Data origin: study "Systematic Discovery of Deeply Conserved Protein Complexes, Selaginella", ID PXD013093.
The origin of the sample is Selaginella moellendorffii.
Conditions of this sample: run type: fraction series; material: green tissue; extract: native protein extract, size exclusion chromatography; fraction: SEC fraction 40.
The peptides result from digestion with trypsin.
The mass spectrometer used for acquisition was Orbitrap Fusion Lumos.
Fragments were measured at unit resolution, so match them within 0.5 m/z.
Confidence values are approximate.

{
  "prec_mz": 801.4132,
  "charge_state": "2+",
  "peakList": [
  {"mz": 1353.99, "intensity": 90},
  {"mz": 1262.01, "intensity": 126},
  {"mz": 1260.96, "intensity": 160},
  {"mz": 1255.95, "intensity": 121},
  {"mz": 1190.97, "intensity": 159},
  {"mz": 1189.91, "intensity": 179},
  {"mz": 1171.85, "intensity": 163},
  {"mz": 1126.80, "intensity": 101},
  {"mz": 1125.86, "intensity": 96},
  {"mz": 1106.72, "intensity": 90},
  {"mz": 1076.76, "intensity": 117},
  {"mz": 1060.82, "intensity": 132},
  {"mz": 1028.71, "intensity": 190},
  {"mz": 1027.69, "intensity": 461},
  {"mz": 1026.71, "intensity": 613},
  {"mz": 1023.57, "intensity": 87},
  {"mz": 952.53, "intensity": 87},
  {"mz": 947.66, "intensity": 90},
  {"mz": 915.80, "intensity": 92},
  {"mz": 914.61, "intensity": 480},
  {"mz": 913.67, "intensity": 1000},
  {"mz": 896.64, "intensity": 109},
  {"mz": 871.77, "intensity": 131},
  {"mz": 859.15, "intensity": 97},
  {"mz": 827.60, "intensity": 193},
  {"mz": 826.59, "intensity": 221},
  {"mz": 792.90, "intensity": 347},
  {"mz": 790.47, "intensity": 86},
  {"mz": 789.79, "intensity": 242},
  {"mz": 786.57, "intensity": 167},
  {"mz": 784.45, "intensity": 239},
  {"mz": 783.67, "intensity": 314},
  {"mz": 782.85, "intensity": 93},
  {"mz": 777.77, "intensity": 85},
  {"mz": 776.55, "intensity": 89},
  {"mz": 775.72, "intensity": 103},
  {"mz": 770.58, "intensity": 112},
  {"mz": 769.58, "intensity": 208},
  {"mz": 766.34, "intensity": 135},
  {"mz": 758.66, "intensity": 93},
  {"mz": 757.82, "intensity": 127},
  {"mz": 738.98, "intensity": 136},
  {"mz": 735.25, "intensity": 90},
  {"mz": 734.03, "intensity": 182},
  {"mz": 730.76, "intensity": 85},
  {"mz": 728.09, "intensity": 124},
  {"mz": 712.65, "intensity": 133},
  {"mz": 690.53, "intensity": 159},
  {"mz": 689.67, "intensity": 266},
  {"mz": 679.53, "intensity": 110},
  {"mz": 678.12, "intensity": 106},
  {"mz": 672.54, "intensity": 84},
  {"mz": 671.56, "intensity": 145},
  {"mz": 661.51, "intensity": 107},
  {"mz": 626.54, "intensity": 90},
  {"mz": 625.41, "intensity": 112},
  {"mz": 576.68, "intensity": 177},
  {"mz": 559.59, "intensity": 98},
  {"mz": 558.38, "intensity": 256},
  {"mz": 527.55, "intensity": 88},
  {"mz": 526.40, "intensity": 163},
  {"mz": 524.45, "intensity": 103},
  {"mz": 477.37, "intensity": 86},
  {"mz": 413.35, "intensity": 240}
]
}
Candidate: FTVEVISNSVIADAH
P(correct): 99%
Molecular formula: C71H112N18O24; Explained intensity: 56%; Protein's organism: Selaginella moellendorffii; Neutral mass: 1600.812 Da; Specificity: one end was not made by the enzyme
Fragment annotation: 413.35 (y4), 526.40 (y5), 625.41 (y6), 712.65 (y7), 826.59 (y8), 913.67 (y9), 1026.71 (y10), 1125.86 (y11), 1353.99 (y13), 728.09 (y14(2+)), 477.37 (b4), 576.68 (b5), 689.67 (b6), 1076.76 (b10), 1189.91 (b11), 1260.96 (b12), 896.64 (y9-17), 558.38 (b5-18), 671.56 (b6-18), 1171.85 (b11-18), 661.51 (a6), 792.90 (precursor-18(2+)), 914.61 (y9+i), 1027.69 (y10+i), 1190.97 (b11+i), 1262.01 (b12+i)